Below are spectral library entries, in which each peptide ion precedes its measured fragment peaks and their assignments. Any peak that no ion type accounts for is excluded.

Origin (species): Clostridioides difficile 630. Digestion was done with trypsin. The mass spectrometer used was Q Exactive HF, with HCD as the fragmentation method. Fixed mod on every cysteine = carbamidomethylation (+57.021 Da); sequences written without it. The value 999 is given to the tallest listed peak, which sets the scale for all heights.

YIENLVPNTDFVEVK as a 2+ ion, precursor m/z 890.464
120.081	64	imm. F
129.103	98	y1-H2O+
136.076	342	imm. Y
147.113	63	y1+
200.140	59	internal NL-CO
228.134	40	internal NL
244.093	109	internal EN
249.160	308	a2+
277.155	110	b2+
311.172	27	internal VPN
313.150	64	internal PNT
327.205	57	internal NLV
339.166	69	internal IEN-H2O
357.176	200	internal IEN
406.198	29	b3+
428.178	111	internal PNTD
474.292	29	y4+
503.212	68	b4-NH3+
520.241	95	b4+
575.249	88	internal PNTDF
605.326	87	a5+
616.297	64	b5-NH3+
621.365	107	y5+
633.326	102	b5+
674.316	86	internal PNTDFV
1030.526	38	y9-H2O+
1031.510	36	y9-NH3+
1048.531	999	y9+
1147.597	182	y10+
Match confidence: almost certain